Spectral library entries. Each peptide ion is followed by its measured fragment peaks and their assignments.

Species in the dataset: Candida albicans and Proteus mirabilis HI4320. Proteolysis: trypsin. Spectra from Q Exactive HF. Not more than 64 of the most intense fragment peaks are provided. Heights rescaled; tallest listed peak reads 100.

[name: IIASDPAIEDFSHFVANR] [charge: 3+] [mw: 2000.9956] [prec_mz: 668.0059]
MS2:
• 120.081 — 60 [imm F];
• 129.103 — 57;
• 130.087 — 14;
• 136.076 — 39;
• 141.103 — 16;
• 147.113 — 19;
• 155.118 — 48;
• 157.134 — 13;
• 169.098 — 60;
• 169.134 — 18;
• 175.119 — 24 [y1];
• 183.113 — 26;
• 197.129 — 22;
• 199.181 — 100 [a2];
• 200.140 — 20;
• 201.124 — 15;
• 203.121 — 24;
• 204.704 — 9;
• 211.145 — 11;
• 213.088 — 9;
• 227.176 — 34 [b2];
• 228.134 — 9;
• 231.093 — 10;
• 231.118 — 11;
• 242.150 — 10;
• 256.093 — 11;
• 272.172 — 53;
• 284.122 — 13 [int. DPA];
• 312.157 — 10;
• 312.407 — 9;
• 360.200 — 15 [y3];
• 372.161 — 9;
• 411.224 — 25 [int. PAIE];
• 442.192 — 11;
• 459.265 — 19 [y4];
• 571.387 — 19;
• 606.338 — 19 [y5];
• 743.393 — 11 [y6];
• 831.421 — 12;
• 833.476 — 18;
• 844.348 — 10;
• 901.418 — 9;
• 977.494 — 23 [y8];
• 1092.518 — 17 [y9];
• 1221.560 — 16 [y10];
• 1334.632 — 13 [y11]
$$$$
Confidence: very high

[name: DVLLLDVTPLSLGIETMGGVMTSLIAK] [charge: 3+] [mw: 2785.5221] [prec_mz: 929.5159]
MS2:
• 129.102 — 8 [y1-H2O];
• 130.086 — 5 [y1-NH3];
• 143.118 — 6 [int. LG-CO];
• 147.113 — 9 [y1];
• 171.113 — 5 [int. LG];
• 173.128 — 4;
• 183.149 — 9 [int. PL-CO];
• 187.090 — 4;
• 187.108 — 48 [a2];
• 199.180 — 14 [int. LL-CO];
• 201.122 — 11 [y2-NH3];
• 205.100 — 4;
• 211.143 — 9 [int. PL];
• 213.087 — 4;
• 213.160 — 4 [int. VL];
• 215.103 — 82 [b2];
• 218.150 — 18 [y2];
• 225.196 — 6;
• 227.174 — 12 [int. LL];
• 229.118 — 4 [int. LD];
• 243.133 — 4 [int. IE];
• 280.166 — 13 [int. VTP-H2O];
• 283.166 — 10;
• 284.163 — 5;
• 298.141 — 4 [int. DVT-H2O];
• 298.174 — 11 [int. VTP];
• 310.214 — 6;
• 312.192 — 4 [int. TPL];
• 316.151 — 4 [int. DVT];
• 326.243 — 4 [int. VLL];
• 328.187 — 100 [b3];
• 331.233 — 10 [y3];
• 342.201 — 12 [int. LLD];
• 393.254 — 4;
• 399.224 — 4 [int. TPLS];
• 413.279 — 5;
• 428.197 — 5;
• 441.271 — 44 [b4];
• 444.319 — 7 [y4];
• 455.285 — 7 [int. LLLD];
• 468.283 — 8 [int. PLSLG];
• 531.350 — 12 [y5];
• 553.373 — 4;
• 554.361 — 12 [b5];
• 569.336 — 4;
• 581.367 — 6 [int. PLSLGI];
• 628.309 — 6;
• 632.396 — 12 [y6];
• 643.325 — 4;
• 655.371 — 5;
• 669.379 — 8 [b6];
• 710.406 — 5;
• 763.437 — 17 [y7];
• 768.451 — 5 [b7];
• 811.457 — 6;
• 862.502 — 5 [y8];
• 869.498 — 6 [b8];
• 919.533 — 12 [y9];
• 976.550 — 32 [y10];
• 1107.589 — 9 [y11];
• 1208.628 — 8 [y12];
• 1337.668 — 7 [y13];
• 1507.771 — 4 [y15];
• 1508.760 — 5
$$$$
Confidence: very high

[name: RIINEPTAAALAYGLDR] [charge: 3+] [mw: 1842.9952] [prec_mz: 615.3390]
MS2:
• 120.081 — 50;
• 120.089 — 8;
• 129.102 — 20;
• 130.087 — 11;
• 136.075 — 40 [imm Y];
• 143.081 — 8 [int. AA];
• 147.112 — 17;
• 155.118 — 13;
• 157.133 — 25 [int. AL-CO];
• 158.092 — 20 [y1-NH3];
• 169.097 — 9;
• 171.112 — 21 [int. GL];
• 173.128 — 20;
• 175.119 — 100 [y1];
• 181.097 — 20 [int. PT-H2O];
• 183.113 — 12;
• 185.129 — 19 [int. AL];
• 195.113 — 10;
• 199.107 — 10 [int. PT];
• 199.180 — 85 [int. II-CO];
• 200.139 — 15 [int. IN-CO];
• 201.123 — 16;
• 215.138 — 10;
• 215.798 — 20;
• 215.819 — 12;
• 227.175 — 21 [int. II];
• 228.134 — 25 [int. IN];
• 228.906 — 9;
• 244.093 — 20 [int. NE];
• 252.134 — 12 [int. PTA-H2O];
• 256.166 — 11 [int. AAL];
• 270.143 — 12 [int. PTA];
• 292.129 — 16 [int. AYG];
• 302.801 — 31;
• 331.220 — 30;
• 341.182 — 10 [int. PTAA];
• 379.845 — 9;
• 403.228 — 12 [y3];
• 460.249 — 35 [y4];
• 497.323 — 18 [b4];
• 498.312 — 10;
• 598.374 — 10;
• 623.313 — 63 [y5];
• 626.359 — 62 [b5];
• 688.381 — 13;
• 694.350 — 66 [y6];
• 786.446 — 15;
• 806.443 — 32 [b7-H2O];
• 807.438 — 38 [y7];
• 824.458 — 16 [b7];
• 878.465 — 24 [y8];
• 895.490 — 14 [b8];
• 966.533 — 12 [b9];
• 1009.569 — 20 [a10];
• 1037.558 — 26 [b10]
$$$$
Confidence: very high

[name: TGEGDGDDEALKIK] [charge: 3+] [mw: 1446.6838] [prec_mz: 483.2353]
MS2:
• 120.081 — 12;
• 127.050 — 17;
• 129.066 — 15;
• 129.102 — 100 [y1-H2O];
• 130.050 — 7;
• 130.086 — 26 [y1-NH3];
• 131.081 — 21 [a2];
• 136.076 — 9;
• 141.066 — 22 [b2-H2O];
• 143.117 — 10;
• 145.060 — 6;
• 147.113 — 37 [y1];
• 155.081 — 11;
• 157.134 — 17;
• 159.076 — 43 [b2];
• 169.061 — 13;
• 173.056 — 17;
• 173.092 — 11;
• 173.128 — 6;
• 175.119 — 11;
• 183.076 — 9;
• 185.129 — 8;
• 186.088 — 11;
• 187.071 — 23;
• 187.144 — 35;
• 197.128 — 8;
• 200.103 — 15;
• 201.087 — 11;
• 226.154 — 8;
• 233.129 — 9;
• 235.119 — 8;
• 242.186 — 19 [y2-H2O];
• 244.092 — 6 [int. GEG];
• 244.165 — 36;
• 245.076 — 10;
• 258.108 — 10;
• 260.197 — 20 [y2];
• 261.122 — 6;
• 267.116 — 7;
• 271.140 — 5;
• 284.087 — 6;
• 288.082 — 8 [int. DGD];
• 297.118 — 7;
• 313.186 — 8;
• 316.113 — 11 [int. DEA];
• 363.214 — 5;
• 367.208 — 11;
• 377.193 — 7;
• 381.225 — 14;
• 386.167 — 5;
• 388.292 — 20 [y3];
• 395.204 — 15;
• 426.307 — 6 [int. ALKI];
• 468.256 — 12;
• 501.374 — 13 [y4];
• 508.284 — 5;
• 572.413 — 17 [y5];
• 581.337 — 5;
• 638.362 — 37;
• 701.463 — 7;
• 751.444 — 10;
• 816.479 — 7 [y7];
• 936.523 — 5;
• 988.521 — 5 [y9]
$$$$
Confidence: very high